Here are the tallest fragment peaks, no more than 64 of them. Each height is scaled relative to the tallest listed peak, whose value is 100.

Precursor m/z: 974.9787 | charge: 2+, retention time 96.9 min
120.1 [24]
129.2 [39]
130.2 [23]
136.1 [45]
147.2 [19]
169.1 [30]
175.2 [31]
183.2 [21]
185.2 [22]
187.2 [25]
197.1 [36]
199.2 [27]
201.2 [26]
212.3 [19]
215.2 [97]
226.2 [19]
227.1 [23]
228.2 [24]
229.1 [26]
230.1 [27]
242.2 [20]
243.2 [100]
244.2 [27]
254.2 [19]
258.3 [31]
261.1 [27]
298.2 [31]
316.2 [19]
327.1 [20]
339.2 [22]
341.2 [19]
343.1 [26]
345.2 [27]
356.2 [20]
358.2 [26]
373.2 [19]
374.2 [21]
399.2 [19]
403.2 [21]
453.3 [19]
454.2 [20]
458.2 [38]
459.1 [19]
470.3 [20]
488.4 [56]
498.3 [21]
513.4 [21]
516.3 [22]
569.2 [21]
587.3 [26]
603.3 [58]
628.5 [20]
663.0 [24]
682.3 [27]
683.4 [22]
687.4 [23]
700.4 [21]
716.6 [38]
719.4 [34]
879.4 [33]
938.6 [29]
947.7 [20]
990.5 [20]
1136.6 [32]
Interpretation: ELIDNDIEQYLDNLNK 99%
Modified residues: none; Monoisotopic mass: 1947.9426 Da; Precursor mass error: +0.2 ppm; Share of listed intensity explained: 38%; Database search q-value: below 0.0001; Measured neutral mass: 1947.943 Da
Labelled peaks:
129.2: y1-H2O
136.1: Y immonium
147.2: y1
215.2: a2
243.2: b2
261.1: y2
356.2: b3
374.2: y3
453.3: b4-H2O
470.3: y4-H2O
488.4: y4
603.3: y5
682.3: b6-H2O
700.4: b6
716.6: y6
879.4: y7
990.5: y8-NH3
1136.6: y9

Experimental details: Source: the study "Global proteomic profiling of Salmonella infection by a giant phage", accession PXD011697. Experimental condition: organism: Salmonella enterica serovar Typhimurium; material: cells; medium: M9CA medium with glucose. Cleaved with trypsin. Tandem mass spectra were obtained on Orbitrap Fusion Lumos. The fragment scans are low resolution (about ±0.5 m/z).